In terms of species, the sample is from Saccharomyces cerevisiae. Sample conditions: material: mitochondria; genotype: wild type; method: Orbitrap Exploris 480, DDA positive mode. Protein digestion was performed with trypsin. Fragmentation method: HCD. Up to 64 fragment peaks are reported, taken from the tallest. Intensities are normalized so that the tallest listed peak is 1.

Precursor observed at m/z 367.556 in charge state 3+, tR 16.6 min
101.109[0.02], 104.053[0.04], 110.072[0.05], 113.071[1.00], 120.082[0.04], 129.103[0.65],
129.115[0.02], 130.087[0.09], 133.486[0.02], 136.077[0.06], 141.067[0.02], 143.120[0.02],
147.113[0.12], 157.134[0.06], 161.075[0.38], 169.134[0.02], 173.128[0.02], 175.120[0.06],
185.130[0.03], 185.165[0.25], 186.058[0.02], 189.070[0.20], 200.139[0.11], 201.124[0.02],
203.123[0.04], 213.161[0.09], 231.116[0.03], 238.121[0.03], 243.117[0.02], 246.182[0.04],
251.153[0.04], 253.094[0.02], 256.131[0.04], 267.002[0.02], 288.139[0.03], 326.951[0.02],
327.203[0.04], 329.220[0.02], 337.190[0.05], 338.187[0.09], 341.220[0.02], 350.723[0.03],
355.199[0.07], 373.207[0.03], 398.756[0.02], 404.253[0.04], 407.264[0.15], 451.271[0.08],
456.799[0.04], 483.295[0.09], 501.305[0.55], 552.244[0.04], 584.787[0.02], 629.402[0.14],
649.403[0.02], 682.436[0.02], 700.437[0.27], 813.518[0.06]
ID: GMVLAKPGTVK [near certain]
Modified residues: none | Chemical formula: C49H89N13O13S | Share of listed intensity explained: 68% | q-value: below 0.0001 | Protein match: Elongation factor Tu, mitochondrial (TUF1, P02992) | Organism: Saccharomyces cerevisiae | Order taken from the database: G1-M2, G8-T9
Interpreted peaks: 101.109 immonium K, 104.053 immonium M, 129.103 y1-H2O, 130.087 y1-NH3, 147.113 y1, 157.134 int(LA-CO), 161.075 a2, 173.128 int(TV-CO), 185.130 int(LA), 185.165 int(VL-CO), 189.070 b2, 200.139 int(AK), 201.124 int(TV), 203.123 int(MV-CO), 213.161 int(VL), 231.116 int(MV), 238.121 int(PGT-H2O), 246.182 y2, 251.153 y5++, 256.131 int(PGT), 288.139 b3, 329.220 y3-H2O, 350.723 y7++, 355.199 int(PGTV), 398.756 y8-NH3++, 404.253 y4, 407.264 y8++, 456.799 y9++, 483.295 y5-H2O, 501.305 y5, 629.402 y6, 700.437 y7, 813.518 y8